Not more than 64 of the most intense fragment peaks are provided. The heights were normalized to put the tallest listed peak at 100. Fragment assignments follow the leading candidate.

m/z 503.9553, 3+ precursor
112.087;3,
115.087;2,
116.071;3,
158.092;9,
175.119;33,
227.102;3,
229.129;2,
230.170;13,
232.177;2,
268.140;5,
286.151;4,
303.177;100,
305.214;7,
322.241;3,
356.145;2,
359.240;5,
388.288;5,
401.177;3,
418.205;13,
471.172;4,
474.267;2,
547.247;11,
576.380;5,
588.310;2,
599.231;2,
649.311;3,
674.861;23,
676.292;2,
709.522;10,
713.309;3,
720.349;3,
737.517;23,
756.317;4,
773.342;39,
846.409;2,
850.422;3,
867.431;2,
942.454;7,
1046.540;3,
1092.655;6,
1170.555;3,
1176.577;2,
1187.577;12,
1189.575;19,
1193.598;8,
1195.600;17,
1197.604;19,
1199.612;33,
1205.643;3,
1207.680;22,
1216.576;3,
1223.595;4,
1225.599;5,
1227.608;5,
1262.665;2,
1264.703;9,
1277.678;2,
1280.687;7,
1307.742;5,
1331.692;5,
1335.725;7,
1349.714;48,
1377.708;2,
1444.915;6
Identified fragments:
* 175.119 = y1
* 303.177 = y3
* 418.205 = y4
* 547.247 = y5
* 676.292 = y6
* 773.342 = y7
* 737.517 = b1
* 1092.655 = b4
* 1207.680 = b5
* 1264.703 = b6
* 158.092 = y1-17
* 229.129 = y2-17
* 286.151 = y3-17
* 401.177 = y4-17
* 756.317 = y7-17
* 709.522 = a1
* 227.102 = internal-PE
* 356.145 = internal-PEE
* 471.172 = internal-PEED
* 599.231 = internal-PEEDGA
* 112.087 = R-17 immonium
* 305.214 = tag ion
Potential peptides: {"[TMTpro]-K[TMTpro]PEEDGAR": "99%"}
PTMs: a TMTpro tag on the N-terminus and a TMTpro tag on K1
Formula: C52[13C]14H110N14[15N]4O21
Theoretical neutral mass: 1508.8444 Da
Precursor mass error: -0.2 ppm
Matched intensity: 50%
Bond coverage: 7 of 7
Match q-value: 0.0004
Neutral mass: 1508.844 Da
Order not fixed by the main ion series: none

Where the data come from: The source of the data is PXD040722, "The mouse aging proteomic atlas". Taxon: Mus musculus. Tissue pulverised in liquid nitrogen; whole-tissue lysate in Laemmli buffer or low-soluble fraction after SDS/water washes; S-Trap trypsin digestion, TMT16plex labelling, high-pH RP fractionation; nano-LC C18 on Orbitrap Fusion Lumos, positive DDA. Experimental condition: strain: C57BL/6J; genotype: wild type; mixed in run: ages 6, 15, 24 and 30 months. The proteins were cleaved with trypsin. The mass spectrometer used for acquisition was Orbitrap Fusion Lumos.